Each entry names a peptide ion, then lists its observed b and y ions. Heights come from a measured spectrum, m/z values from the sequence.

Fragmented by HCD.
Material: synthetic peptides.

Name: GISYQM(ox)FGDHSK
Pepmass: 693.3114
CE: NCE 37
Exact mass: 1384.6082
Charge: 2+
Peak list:
	371.204 : 100 = y3
	171.113 : 91 = b2
	690.321 : 78 = y6
	543.252 : 67 = y5
	258.145 : 60 = b3
	837.356 : 55 = y7
	234.145 : 54 = y2
	486.231 : 20 = y4
	1152.478 : 17 = b10
	1215.510 : 15 = y10
	147.113 : 14 = y1
	965.415 : 11 = y8
	1128.478 : 9 = y9
//

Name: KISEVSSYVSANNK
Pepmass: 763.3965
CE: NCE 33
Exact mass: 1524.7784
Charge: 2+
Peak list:
	1284.607 : 100 = y12
	969.464 : 71 = y9
	533.268 : 70 = y5
	1397.691 : 30 = y13
	1068.532 : 29 = y10
	375.199 : 28 = y3
	632.336 : 26 = y6
	446.236 : 26 = y4
	882.432 : 25 = y8
	261.156 : 24 = y2
	557.329 : 22 = b5
	242.186 : 20 = b2
	894.457 : 20 = b8
	993.525 : 20 = b9
	147.113 : 18 = y1
	795.400 : 16 = y7
	1197.575 : 13 = y11
	458.261 : 11 = b4
	1080.557 : 8 = b10
	1265.637 : 6 = b12
	633.322 : 6 = b12^2+
	329.218 : 5 = b3
	644.361 : 5 = b6
//

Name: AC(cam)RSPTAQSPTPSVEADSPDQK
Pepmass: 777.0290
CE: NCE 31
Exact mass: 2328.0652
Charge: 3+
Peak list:
	959.436 : 100 = b9
	1172.543 : 93 = y11
	586.775 : 69 = y11^2+
	872.404 : 68 = b8
	574.283 : 56 = y5
	889.390 : 53 = y8
	487.251 : 50 = y4
	1157.537 : 49 = b11
	760.347 : 44 = y7
	744.346 : 38 = b7
	275.171 : 30 = y2
	1075.490 : 29 = y10
	988.458 : 27 = y9
	689.310 : 25 = y6
	673.309 : 22 = b6
	480.222 : 22 = b9^2+
	1370.643 : 21 = y13
	436.706 : 15 = b8^2+
	475.208 : 13 = b4
	388.176 : 11 = b3
	1273.591 : 11 = y12
	579.272 : 10 = b11^2+
	372.677 : 9 = b7^2+
	337.158 : 7 = b6^2+
	528.748 : 7 = b10^2+
	147.113 : 6 = y1
	685.825 : 6 = y13^2+
	1457.675 : 5 = y14
	390.198 : 5 = y3
	729.341 : 4 = y14^2+
	637.299 : 4 = y12^2+
	232.075 : 3 = b2
	671.314 : 3 = b13^2+
	572.261 : 3 = b5
	1056.489 : 2 = b10
	1440.690 : 2 = b14
	971.455 : 2 = y19^2+
	785.370 : 2 = b15^2+
	720.849 : 2 = b14^2+
	445.199 : 1 = y8^2+
	1341.622 : 1 = b13
	286.634 : 1 = b5^2+
	627.798 : 1 = b12^2+
//

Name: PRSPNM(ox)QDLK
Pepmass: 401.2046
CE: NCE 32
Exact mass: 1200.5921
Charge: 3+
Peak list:
	260.197 : 100 = y2
	147.113 : 67 = y1
	552.289 : 67 = b5
	341.193 : 44 = b3
	254.161 : 43 = b2
	276.648 : 34 = b5^2+
	375.224 : 18 = y3
	350.166 : 17 = b6^2+
	503.282 : 13 = y4
	650.318 : 10 = y5
	699.324 : 9 = b6
	171.100 : 8 = b3^2+
	471.709 : 7 = b8^2+
	764.361 : 5 = y6
	552.777 : 5 = y9^2+
	219.627 : 3 = b4^2+
	942.410 : 3 = b8
	438.246 : 3 = b4
	127.584 : 1 = b2^2+
//

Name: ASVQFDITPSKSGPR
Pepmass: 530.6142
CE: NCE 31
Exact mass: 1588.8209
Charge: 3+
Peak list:
	602.820 : 100 = y11^2+
	728.405 : 87 = y7
	666.849 : 49 = y12^2+
	829.453 : 34 = y8
	364.706 : 33 = y7^2+
	529.285 : 32 = y10^2+
	415.230 : 31 = y8^2+
	159.076 : 17 = b2
	716.383 : 17 = y13^2+
	471.772 : 15 = y9^2+
	416.225 : 14 = y4
	1057.564 : 13 = y10
	942.537 : 10 = y9
	759.899 : 8 = y14^2+
	631.352 : 8 = y6
	1204.632 : 7 = y11
	258.145 : 5 = b3
	386.203 : 4 = b4
	544.320 : 4 = y5
	329.193 : 3 = y3
	659.836 : 3 = b13^2+
	175.119 : 3 = y1
	316.180 : 1 = y6^2+
	648.299 : 1 = b6
	533.272 : 1 = b5
	272.172 : 1 = y2
	272.664 : 1 = y5^2+
	862.430 : 1 = b8
//